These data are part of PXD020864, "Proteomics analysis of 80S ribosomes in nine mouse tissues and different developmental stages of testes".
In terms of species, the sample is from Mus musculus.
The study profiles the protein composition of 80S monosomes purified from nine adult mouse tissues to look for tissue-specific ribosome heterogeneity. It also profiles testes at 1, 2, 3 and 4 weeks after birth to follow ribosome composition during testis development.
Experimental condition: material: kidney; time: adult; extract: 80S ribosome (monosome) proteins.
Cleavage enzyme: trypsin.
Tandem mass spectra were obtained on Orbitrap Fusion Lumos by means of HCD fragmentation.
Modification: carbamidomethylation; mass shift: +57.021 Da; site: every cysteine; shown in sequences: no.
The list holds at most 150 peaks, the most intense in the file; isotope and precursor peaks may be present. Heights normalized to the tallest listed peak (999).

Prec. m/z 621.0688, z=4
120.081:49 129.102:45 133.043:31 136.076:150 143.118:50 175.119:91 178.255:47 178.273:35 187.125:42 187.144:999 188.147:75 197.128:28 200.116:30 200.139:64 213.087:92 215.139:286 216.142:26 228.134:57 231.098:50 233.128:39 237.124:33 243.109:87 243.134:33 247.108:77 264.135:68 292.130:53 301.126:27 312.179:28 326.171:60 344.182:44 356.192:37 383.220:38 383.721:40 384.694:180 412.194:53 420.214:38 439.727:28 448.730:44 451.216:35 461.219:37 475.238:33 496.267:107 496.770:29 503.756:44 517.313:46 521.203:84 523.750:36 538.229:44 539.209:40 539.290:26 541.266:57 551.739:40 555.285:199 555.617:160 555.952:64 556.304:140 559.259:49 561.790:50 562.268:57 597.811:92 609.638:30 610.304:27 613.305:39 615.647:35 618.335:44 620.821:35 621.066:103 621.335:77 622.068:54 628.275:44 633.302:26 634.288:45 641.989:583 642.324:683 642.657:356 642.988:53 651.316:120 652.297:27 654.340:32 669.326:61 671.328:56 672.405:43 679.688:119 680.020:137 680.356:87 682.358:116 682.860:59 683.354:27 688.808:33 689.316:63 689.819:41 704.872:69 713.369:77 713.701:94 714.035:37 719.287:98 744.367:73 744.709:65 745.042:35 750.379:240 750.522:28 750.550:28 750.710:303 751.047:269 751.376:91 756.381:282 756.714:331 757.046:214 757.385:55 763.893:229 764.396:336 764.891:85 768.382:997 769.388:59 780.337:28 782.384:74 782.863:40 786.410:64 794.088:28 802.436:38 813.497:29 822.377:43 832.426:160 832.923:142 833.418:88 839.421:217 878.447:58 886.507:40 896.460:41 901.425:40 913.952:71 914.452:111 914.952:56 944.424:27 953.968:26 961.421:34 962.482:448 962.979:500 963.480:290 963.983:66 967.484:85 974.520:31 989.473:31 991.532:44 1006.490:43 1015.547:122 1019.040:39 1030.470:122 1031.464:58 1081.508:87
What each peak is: 175.119 is y(1) +R; 383.220 is y(6)++; 991.532 is y(8) +PE; 496.267 is y(8)++; 561.790 is y(9)++ +M; 618.335 is y(10)++ +L; 682.358 is y(11)++ +Q; 763.893 is y(12)++ +Y; 832.426 is y(13)++ +H; 555.285 is y(13)+++; 913.952 is y(14)++ +Y; 609.638 is y(14)+++; 962.482 is y(15)++ +P; 641.989 is y(15)+++; 679.688 is y(16)+++ +L; 713.369 is y(17)+++ +T; 756.381 is y(18)+++ +E; 794.088 is y(19)+++ +L; 215.139 is b(2) +TL; 344.182 is b(3) +E; 974.520 is y(8)-NH3; 953.968 is y(15)-NH3++; 197.128 is b(2)-H2O; 326.171 is b(3)-H2O; 187.144 is a(2); 213.087 is internal ET-H2O; 231.098 is internal ET; 243.134 is internal LE; 521.203 is internal MPEY; 136.076 is Y immonium; 188.147 is a(2) iso1; 216.142 is b(2) iso1; 496.770 is y(8)++ iso1; 555.617 is y(13)+++ iso1; 555.952 is y(13)+++ iso2; 642.324 is y(15)+++ iso1; 642.657 is y(15)+++ iso2; 642.988 is y(15)+++ iso3; 680.020 is y(16)+++ iso1; 680.356 is y(16)+++ iso2; 682.860 is y(11)++ iso1; 713.701 is y(17)+++ iso1; 714.035 is y(17)+++ iso2; 756.714 is y(18)+++ iso1; 757.046 is y(18)+++ iso2; 757.385 is y(18)+++ iso3; 764.396 is y(12)++ iso1; 832.923 is y(13)++ iso1; 833.418 is y(13)++ iso2; 914.452 is y(14)++ iso1; 914.952 is y(14)++ iso2; 962.979 is y(15)++ iso1; 963.480 is y(15)++ iso2; 963.983 is y(15)++ iso3
Putative peptide: TLETLPYHYQLMPEYASLRR [very strong, 99%]
Chemical formula: C113H173N29O32S; Monoisotopic mass: 2480.2522 Da; Species: Mus musculus; Residues the ladder does not order: P13-E14, Y15-R19
Probable second peptide in the scan: QYYTLLNQAPDMLHR, 3+, precursor 621.65. Ions: 292.130 is b(2); 312.179 is y(2); 556.304 is y(4); 669.326 is b(5); 671.328 is y(5); 768.382 is y(6); 839.421 is y(7); 967.484 is y(8)